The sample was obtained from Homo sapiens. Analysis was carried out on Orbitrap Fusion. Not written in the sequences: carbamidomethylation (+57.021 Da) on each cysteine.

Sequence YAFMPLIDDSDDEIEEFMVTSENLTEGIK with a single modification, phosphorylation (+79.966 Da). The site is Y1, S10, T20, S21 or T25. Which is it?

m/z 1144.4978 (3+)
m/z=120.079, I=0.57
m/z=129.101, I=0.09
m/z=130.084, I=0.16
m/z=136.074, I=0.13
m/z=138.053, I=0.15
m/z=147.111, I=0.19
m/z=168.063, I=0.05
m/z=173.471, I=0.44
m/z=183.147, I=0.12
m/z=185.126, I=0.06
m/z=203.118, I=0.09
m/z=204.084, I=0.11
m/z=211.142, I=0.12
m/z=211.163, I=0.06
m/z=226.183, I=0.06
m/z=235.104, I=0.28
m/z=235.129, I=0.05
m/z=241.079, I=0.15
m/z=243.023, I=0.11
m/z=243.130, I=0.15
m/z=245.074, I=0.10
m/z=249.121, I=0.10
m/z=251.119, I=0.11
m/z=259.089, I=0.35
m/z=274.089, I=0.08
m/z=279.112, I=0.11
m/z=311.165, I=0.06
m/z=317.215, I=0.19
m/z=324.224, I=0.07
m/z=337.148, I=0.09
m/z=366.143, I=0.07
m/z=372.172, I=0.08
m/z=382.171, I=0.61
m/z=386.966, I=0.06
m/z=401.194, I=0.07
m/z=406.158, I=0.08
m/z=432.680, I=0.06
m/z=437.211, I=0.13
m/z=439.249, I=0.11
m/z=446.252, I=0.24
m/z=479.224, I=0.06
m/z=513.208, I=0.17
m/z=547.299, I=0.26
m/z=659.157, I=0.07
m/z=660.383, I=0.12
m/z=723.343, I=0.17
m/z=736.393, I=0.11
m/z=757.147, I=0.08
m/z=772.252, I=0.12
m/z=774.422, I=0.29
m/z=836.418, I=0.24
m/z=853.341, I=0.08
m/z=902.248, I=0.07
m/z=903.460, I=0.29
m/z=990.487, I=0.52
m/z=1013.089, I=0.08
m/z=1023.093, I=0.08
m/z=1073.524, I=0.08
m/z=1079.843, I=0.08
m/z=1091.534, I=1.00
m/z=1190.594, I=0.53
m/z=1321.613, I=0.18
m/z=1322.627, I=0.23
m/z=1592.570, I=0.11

The location is S10: YAFMPLIDDS[Phospho]DDEIEEFMVTSENLTEGIK. ion(s): b2 at 235.104, b3 at 382.171 and b7 at 836.418 | fits: S10 | does not fit: Y1. y10 at 1091.534, y11 at 1190.594 and b13 at 1592.570 will fit S10 but will not fit T20. S10 fits y9 at 990.487, y10 at 1091.534 and y11 at 1190.594; the alternative, S21, fails to.

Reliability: high
Matched peaks: 147.111 = y1; 317.215 = y3; 446.252 = y4; 547.299 = y5; 660.383 = y6; 774.422 = y7; 903.460 = y8; 990.487 = y9; 1091.534 = y10; 1190.594 = y11; 235.104 = b2; 382.171 = b3; 513.208 = b4; 723.343 = b6; 836.418 = b7; 1592.570 = b13; 129.101 = y1-H2O; 130.084 = y1-NH3; 1073.524 = y10-H2O; 183.147 = int PL-CO; 211.142 = int PL; 241.079 = int EE-H2O; 243.130 = int EI; 245.074 = int DE; 251.119 = int FM-CO; 259.089 = int EE; 279.112 = int FM; 324.224 = int PLI; 372.172 = int EIE; 401.194 = int LTEG; 406.158 = int EEF; 439.249 = int PLID; 479.224 = int FMVT; 120.079 = F immonium; 136.074 = Y immonium